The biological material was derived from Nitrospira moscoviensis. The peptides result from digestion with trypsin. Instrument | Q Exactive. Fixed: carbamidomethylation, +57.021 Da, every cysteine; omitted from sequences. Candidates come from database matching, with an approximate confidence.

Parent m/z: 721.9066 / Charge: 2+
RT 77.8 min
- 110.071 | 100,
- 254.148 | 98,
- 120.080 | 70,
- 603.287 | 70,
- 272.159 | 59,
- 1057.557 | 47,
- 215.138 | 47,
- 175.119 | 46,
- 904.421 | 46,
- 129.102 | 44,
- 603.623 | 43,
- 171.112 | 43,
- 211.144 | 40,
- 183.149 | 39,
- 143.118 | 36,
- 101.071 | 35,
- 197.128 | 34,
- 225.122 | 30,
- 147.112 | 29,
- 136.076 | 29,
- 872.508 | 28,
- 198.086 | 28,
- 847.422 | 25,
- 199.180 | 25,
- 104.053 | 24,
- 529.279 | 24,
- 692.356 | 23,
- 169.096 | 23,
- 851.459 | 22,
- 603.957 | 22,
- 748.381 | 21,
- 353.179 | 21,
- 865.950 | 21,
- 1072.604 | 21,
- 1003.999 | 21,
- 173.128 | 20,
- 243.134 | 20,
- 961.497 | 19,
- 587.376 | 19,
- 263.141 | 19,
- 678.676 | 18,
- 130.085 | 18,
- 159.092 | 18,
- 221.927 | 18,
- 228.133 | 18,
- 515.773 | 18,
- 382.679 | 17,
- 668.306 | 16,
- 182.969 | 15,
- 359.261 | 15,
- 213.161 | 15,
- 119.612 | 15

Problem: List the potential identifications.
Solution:
- ELQSLGLDVELVK - 99%

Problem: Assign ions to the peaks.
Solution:
| m/z | ion |
|---|---|
| 101.071 | imm Q |
| 129.102 | y1-H2O |
| 130.085 | y1-NH3 |
| 147.112 | y1 |
| 215.138 | a2 |
| 225.122 | b2-H2O |
| 243.134 | b2 |
| 353.179 | b3-H2O |
| 359.261 | y3 |
| 587.376 | y5 |
| 872.508 | y8 |
| 1072.604 | y10 |

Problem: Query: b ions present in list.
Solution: b2.